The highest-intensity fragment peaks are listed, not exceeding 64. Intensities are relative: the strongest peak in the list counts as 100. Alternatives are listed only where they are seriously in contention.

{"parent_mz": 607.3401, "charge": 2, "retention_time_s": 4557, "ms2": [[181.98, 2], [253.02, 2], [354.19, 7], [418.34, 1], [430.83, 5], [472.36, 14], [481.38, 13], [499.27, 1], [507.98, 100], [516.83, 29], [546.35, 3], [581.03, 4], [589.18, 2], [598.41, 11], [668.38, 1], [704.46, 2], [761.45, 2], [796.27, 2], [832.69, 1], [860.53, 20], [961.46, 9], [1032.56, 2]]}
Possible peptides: {"[TMTpro]-LQGTGVTAY": "99%"}
PTMs: a TMTpro tag on the N-terminus; Elemental formula: C48[13C]7H89N11[15N]2O17; Theoretical neutral mass: 1212.6675 Da; Error: -1.5 ppm; Intensity explained: 27%; Cleavages seen: 7 of 8; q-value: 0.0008; From protein: Retinol dehydrogenase 12 (Rdh12, Q8BYK4); Measured neutral mass: 1212.666 Da; Termini: one end was not made by the enzyme
Identified fragments: y1 (181.98); y2 (253.02); y3 (354.19); b1 (418.34); b2 (546.35); p-H2O^2 (598.41); b4 (704.46); b5 (761.45); y8 (796.27); b6 (860.53); b7 (961.46); b8 (1032.56)

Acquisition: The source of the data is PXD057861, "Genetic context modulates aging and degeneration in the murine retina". The sample was prepared from Mus musculus. Recorded for this sample: material: retina; mixed conditions: nine mouse strains at 4, 12 and 18 months, both sexes, plus pooled carrier channel. Proteins were cut into peptides with trypsin. MS2 spectra: CID, acquired on Orbitrap Eclipse. Fragments were measured at unit resolution, so match them within 0.5 m/z.